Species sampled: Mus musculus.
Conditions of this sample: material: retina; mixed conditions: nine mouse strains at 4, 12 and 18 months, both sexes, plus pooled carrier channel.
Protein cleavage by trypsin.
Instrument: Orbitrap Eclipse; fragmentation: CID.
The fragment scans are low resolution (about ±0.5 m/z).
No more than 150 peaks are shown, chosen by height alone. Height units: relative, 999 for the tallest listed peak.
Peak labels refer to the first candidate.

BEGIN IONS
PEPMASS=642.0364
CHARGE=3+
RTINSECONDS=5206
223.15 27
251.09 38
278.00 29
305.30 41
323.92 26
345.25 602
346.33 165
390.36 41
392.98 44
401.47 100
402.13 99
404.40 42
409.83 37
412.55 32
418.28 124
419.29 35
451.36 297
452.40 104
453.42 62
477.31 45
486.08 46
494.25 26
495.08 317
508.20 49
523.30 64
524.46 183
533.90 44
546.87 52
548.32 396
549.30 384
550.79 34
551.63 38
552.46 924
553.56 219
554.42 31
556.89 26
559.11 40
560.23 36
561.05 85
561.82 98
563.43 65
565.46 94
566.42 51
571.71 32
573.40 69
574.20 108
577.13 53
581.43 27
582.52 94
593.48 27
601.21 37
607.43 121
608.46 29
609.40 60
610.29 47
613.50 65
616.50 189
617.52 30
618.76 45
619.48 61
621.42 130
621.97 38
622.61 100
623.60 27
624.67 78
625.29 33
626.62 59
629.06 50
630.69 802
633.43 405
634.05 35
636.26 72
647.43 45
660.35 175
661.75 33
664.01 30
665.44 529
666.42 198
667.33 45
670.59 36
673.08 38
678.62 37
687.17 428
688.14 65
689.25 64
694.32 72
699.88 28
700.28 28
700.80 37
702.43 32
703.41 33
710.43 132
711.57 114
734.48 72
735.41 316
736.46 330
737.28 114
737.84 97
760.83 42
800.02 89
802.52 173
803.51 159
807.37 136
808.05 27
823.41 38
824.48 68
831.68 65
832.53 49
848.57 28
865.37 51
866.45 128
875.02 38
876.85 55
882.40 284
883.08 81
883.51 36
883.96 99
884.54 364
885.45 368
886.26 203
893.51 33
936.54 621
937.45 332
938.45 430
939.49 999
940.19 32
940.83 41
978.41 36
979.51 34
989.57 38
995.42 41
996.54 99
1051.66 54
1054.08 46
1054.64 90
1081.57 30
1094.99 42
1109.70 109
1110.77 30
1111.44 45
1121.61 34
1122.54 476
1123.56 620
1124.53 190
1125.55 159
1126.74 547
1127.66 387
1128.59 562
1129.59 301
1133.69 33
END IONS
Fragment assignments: y(1) +K[TMTpro] 451.36, y(2) +T 552.46, y(3) +I 665.44, y(4) +H 802.52, y(5) 2+ +W 495.08, b(4) 660.35, b(5) +F 807.37, b(6) +E 936.54, b(7) +W 1122.54, b(7) 2+ 561.82, b(8) 2+ +H 630.69, b(9) 2+ +I 687.17, b(10) 2+ +T 737.84, y(3)-H2O 647.43, b(8)-H2O 2+ 621.42, y(1) M+1 452.40, y(2) M+1 553.56, y(3) M+1 666.42, b(6) M+1 937.45
Match: [TMTpro]-ANAVFEWHITK[TMTpro], 0.99
Modified residues: a TMTpro tag on the N-terminus and a TMTpro tag on K11; Theoretical neutral mass: 1923.0864 Da; Precursor error: +0.5 ppm; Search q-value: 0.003; Order not fixed by the main ion series: A1-V4